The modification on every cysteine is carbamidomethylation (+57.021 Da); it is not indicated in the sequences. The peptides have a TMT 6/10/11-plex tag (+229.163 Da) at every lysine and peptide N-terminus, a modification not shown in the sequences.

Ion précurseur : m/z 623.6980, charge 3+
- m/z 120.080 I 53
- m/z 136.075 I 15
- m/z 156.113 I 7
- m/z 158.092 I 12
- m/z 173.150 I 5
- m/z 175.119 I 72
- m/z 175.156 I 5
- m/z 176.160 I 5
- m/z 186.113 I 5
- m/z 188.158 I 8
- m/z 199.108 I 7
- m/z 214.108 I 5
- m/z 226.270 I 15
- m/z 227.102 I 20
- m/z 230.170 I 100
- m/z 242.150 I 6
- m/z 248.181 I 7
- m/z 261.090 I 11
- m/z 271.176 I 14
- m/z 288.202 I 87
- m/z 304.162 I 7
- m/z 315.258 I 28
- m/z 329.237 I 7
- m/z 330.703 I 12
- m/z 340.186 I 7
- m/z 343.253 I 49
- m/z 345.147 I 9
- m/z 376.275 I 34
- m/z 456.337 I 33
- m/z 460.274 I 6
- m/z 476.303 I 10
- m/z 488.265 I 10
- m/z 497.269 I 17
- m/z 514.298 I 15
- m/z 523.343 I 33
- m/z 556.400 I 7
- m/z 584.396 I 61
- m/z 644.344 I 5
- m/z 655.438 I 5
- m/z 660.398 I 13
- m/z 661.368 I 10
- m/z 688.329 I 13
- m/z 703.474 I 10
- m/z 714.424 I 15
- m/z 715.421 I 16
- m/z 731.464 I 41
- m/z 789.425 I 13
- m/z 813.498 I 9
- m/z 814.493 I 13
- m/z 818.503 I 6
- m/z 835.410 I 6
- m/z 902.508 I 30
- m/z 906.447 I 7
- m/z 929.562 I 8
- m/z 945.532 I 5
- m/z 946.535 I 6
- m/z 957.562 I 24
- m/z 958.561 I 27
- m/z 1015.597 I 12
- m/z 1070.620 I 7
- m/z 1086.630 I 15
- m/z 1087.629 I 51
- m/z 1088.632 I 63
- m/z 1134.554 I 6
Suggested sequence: LLAGAYHAVVLLDER
Match probability: 98%
Close rivals: none
PTMs: only the fixed ones
Elemental formula: C83[13C]4H142N21[15N]O23
Calculated monoisotopic mass: 1868.0723 Da
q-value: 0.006
Protein: Dual specificity protein phosphatase 1 (DUSP1, P28562)
Taxon: Homo sapiens
Fragment matches:
mz,ion
136.08,immonium Y
158.09,y1-NH3
175.12,y1
230.17,intact tag
242.15,LAG internal
304.16,y2
315.26,a1
343.25,b1
456.34,b2
556.40,a4
584.40,b4
655.44,b5
660.40,b11-H2O++
818.50,b6

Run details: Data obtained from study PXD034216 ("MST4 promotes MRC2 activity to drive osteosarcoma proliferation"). Sampled organism(s): Homo sapiens. Experimental condition: strain: SaOS-2; material: osteosarcoma cells; tmt mix: MST4 overexpression and empty vector control, three replicates each. Protease used: trypsin. Instrument: Orbitrap Fusion (fragmentation by HCD).